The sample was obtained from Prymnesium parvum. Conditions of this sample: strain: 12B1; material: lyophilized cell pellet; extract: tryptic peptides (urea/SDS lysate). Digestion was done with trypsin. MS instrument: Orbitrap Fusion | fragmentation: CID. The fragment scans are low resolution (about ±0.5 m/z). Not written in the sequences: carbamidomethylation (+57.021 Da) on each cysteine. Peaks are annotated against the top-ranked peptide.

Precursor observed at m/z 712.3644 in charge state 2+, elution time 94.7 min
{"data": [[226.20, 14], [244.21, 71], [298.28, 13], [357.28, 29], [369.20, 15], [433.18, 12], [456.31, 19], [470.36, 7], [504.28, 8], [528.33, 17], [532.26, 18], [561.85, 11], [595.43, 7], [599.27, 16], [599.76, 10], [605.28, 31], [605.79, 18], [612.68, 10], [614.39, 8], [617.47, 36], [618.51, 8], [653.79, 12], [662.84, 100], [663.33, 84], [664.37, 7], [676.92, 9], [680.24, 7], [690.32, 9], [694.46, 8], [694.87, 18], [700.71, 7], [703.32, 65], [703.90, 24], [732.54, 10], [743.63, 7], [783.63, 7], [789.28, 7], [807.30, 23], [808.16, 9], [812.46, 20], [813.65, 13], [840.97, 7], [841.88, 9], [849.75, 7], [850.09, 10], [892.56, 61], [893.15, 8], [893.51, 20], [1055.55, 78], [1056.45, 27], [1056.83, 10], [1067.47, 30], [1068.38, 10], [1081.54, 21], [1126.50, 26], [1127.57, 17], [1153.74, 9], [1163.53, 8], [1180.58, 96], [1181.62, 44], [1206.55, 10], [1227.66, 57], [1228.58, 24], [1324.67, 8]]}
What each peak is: 244.21 [y2 +PK] | 357.28 [y3 +L] | 470.36 [y4 +L] | 617.47 [y5 +F] | 732.54 [y6 +D] | 892.56 [y7 +C] | 1055.55 [y8 +Y] | 528.33 [y8++] | 1126.50 [y9 +A] | 1227.66 [y10 +T] | 614.39 [y10++] | 1324.67 [y11 +P] | 662.84 [y11++] | 298.28 [b3 +VPT] | 369.20 [b4 +A] | 532.26 [b5 +Y] | 807.30 [b7 +CD] | 1067.47 [b9 +FL] | 1180.58 [b10 +L] | 226.20 [y2-H2O] | 605.28 [y10-H2O++] | 789.28 [b7-H2O] | 504.28 [a5] | 703.32 [precursor-H2O++] | 618.51 [y5 13C] | 808.16 [b7 13C] | 1056.45 [y8 13C] | 1068.38 [b9 13C] | 1127.57 [y9 13C] | 1181.62 [b10 13C] | 1228.58 [y10 13C]
Sequence: VPTAYCDFLLPK
Match confidence: 99%
Chemical formula: C67H102N14O18S | Precursor error: -5.2 ppm | Source protein: Methyltransferase domain-containing protein (AB1Y20_020333, A0AB34JX05) | Order taken from the database: P11-K12